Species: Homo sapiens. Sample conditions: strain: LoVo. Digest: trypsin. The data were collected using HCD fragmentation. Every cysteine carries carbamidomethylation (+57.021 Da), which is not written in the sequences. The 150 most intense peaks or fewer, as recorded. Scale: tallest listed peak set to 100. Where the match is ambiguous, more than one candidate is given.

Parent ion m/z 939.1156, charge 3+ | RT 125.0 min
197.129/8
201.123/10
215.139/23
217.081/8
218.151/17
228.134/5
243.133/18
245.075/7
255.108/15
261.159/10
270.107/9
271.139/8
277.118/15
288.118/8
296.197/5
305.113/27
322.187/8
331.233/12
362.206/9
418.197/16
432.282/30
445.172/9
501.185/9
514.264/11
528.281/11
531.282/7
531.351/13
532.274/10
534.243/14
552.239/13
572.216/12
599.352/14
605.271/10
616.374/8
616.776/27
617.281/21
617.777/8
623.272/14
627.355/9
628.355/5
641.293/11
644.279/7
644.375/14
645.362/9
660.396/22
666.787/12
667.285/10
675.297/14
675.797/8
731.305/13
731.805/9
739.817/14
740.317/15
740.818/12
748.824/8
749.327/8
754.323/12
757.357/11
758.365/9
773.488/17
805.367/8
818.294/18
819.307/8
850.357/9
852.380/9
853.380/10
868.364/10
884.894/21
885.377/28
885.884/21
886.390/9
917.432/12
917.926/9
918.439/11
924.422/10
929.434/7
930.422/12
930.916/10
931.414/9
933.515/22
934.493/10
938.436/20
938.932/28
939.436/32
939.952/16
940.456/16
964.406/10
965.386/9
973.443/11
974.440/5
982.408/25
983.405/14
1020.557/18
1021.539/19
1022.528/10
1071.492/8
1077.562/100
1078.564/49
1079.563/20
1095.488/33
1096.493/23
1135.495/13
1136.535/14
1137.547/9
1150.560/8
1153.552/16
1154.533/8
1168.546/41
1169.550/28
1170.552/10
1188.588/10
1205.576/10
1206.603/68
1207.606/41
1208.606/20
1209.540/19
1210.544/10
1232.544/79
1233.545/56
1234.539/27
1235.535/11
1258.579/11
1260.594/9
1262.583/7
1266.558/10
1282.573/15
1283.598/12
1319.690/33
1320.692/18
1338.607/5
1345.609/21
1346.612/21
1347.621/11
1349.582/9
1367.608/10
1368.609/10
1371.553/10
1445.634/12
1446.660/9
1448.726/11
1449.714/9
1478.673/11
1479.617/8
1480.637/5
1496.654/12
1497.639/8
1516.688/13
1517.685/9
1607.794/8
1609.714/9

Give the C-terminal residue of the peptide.
It is lysine (K).

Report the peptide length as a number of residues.
Its length is 26 residues.

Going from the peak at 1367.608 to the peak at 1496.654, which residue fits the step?
Delta = 129.046; match: glutamate (E) (residue mass 129.043).

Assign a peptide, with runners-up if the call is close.
- EDAVHAMNNLNGTELEGSCLEVTLAK [almost certain, 99%]

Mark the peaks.
218.151 (y2), 331.233 (y3), 432.282 (y4), 531.351 (y5), 660.396 (y6), 773.488 (y7), 933.515 (y8), 1020.557 (y9), 1077.562 (y10), 1206.603 (y11), 1319.690 (y12), 1448.726 (y13), 245.075 (b2), 552.239 (b5), 623.272 (b6), 754.323 (b7), 868.364 (b8), 982.408 (b9), 1095.488 (b10), 1209.540 (b11), 605.271 (b11++), 1266.558 (b12), 1367.608 (b13), 1496.654 (b14), 748.824 (b14++), 1609.714 (b15), 805.367 (b15++), 201.123 (y2-NH3), 322.187 (y6-NH3++), 1188.588 (y11-H2O), 850.357 (b8-H2O), 964.406 (b9-H2O), 965.386 (b9-NH3), 1349.582 (b13-H2O), 675.297 (b13-H2O++), 1479.617 (b14-NH3), 739.817 (b14-H2O++), 740.317 (b14-NH3++), 217.081 (a2), 288.118 (a3), 197.129 (internal TL-H2O), 215.139 (internal TL), 228.134 (internal NL), 243.133 (internal EL), 675.797 (b13-H2O++ 13C), 740.818 (b14-NH3++ 13C), 749.327 (b14++ 13C), 983.405 (b9 13C), 1078.564 (y10 13C), 1079.563 (y10 13C2), 1096.493 (b10 13C), 1207.606 (y11 13C), 1208.606 (y11 13C2), 1210.544 (b11 13C), 1320.692 (y12 13C), 1368.609 (b13 13C)

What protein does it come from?
RNA-binding protein 47 (RBM47, A0AV96), residues 292 to 317.

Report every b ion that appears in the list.
b2, b5, b6, b7, b8, b9, b10, b11, b12, b13, b14 and b15.

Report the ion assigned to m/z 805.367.
mz=805.367; ion=b15++; description=the first 15 residues (EDAVHAMNNLNGTEL), charge 2+